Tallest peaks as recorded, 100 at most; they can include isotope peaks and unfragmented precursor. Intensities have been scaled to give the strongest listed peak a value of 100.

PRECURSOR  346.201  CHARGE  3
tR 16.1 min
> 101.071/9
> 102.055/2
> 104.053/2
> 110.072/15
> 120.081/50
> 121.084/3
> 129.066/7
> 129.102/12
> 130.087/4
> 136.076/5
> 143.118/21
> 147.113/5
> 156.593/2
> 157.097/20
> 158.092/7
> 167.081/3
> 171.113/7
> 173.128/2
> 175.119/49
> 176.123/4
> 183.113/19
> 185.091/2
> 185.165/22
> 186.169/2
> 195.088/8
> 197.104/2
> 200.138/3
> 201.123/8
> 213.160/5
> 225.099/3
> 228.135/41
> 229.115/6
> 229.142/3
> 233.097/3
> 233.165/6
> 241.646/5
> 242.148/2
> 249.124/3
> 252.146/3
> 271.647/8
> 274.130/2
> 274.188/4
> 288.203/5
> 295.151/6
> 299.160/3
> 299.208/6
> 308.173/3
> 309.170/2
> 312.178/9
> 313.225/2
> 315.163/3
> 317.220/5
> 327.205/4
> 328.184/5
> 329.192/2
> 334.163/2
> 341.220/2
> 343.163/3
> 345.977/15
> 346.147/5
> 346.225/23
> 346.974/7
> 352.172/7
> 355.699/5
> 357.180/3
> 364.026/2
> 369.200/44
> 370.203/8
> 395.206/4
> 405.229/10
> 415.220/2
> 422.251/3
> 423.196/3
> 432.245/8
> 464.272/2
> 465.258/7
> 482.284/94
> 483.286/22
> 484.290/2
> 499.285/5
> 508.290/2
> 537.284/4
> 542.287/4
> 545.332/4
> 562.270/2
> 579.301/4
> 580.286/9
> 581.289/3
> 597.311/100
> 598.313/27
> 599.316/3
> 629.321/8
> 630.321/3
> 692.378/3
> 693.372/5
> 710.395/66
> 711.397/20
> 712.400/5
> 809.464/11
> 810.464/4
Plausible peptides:
#1 VGAVIDLGHR (near certain, 99%)
Modified residues: none
Elemental formula: C45H77N15O13
Calculated mass: 1035.5825 Da
Bond coverage: 8 of 9
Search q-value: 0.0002
Protein match: DUF58 domain-containing protein (VC_A0174, Q9KMZ2)
Residues: 137-146
Organism: Vibrio cholerae
Observed mass: 1035.581 Da
Fragment assignments: y1 = 175.119; y2 = 312.178; y2^2 = 156.593; y3 = 369.200; y4 = 482.284; y4^2 = 241.646; y5 = 597.311; y5^2 = 299.160; y6 = 710.395; y6^2 = 355.699; y7 = 809.464; b2 = 157.097; b3 = 228.135; b4 = 327.205; y1-NH3 = 158.092; y2-NH3 = 295.151; y3-NH3 = 352.172; y4-H2O = 464.272; y4-NH3 = 465.258; y5-H2O = 579.301; y5-NH3 = 580.286; y6-H2O = 692.378; y6-NH3 = 693.372; y8-NH3^2 = 432.245; a2 = 129.102; a3 = 200.138; a4 = 299.208; internal GA-CO = 101.071; internal GA = 129.066; internal AV-CO = 143.118; internal AV = 171.113; internal VI-CO = 185.165; internal GH = 195.088; internal VI = 213.160; internal LGH = 308.173; internal VID = 328.184; internal GAVI = 341.220; internal DLGH = 423.196; imm. H = 110.072; y1 M+1 = 176.123; internal VI-CO M+1 = 186.169; y4^2 M+1 = 242.148; y3 M+1 = 370.203; y4 M+1 = 483.286; y4 M+2 = 484.290; y5-NH3 M+1 = 581.289; y5 M+1 = 598.313; y5 M+2 = 599.316; y6 M+1 = 711.397; y6 M+2 = 712.400; y7 M+1 = 810.464

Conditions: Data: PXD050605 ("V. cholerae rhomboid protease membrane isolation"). Sampled organism(s): Vibrio cholerae O1 biovar El Tor str. N16961. Experimental condition: strain: N16961; material: membrane fraction; fraction: gel band 10. Proteolytic enzyme: trypsin. Spectra were acquired on Orbitrap Fusion Lumos.